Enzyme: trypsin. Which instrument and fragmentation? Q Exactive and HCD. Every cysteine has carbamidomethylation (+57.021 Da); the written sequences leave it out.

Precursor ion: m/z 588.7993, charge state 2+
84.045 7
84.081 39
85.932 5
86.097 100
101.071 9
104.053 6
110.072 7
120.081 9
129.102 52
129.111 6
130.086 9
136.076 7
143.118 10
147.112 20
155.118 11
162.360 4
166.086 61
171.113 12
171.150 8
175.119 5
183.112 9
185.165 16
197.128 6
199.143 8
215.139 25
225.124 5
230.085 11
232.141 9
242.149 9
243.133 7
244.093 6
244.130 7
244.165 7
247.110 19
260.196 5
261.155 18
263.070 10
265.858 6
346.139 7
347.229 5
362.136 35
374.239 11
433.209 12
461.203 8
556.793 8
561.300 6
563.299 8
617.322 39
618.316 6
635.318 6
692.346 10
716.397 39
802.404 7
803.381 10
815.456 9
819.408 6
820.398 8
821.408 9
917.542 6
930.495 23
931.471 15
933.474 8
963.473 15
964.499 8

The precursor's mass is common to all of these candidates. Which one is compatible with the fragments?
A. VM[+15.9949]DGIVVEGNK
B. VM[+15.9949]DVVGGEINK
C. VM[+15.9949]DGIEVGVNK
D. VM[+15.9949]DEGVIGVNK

Answer: B
How many b and y ions match? 6 for A, 10 for B, 6 for C and 6 for D.

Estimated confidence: 99%
Peak identities:
86.097,immonium L/I
129.102,y1-H2O
84.081,immonium K-NH3
716.397,y7
617.322,y6
362.136,b3
930.495,y9
147.112,y1
247.110,b2
261.155,y2
433.209,a4
374.239,y3
815.456,y8
183.112,b2-CH4SO
130.086,y1-NH3
461.203,b4
84.045,immonium E-H2O
244.130,y2-NH3
244.093,internal GGE
104.053,immonium M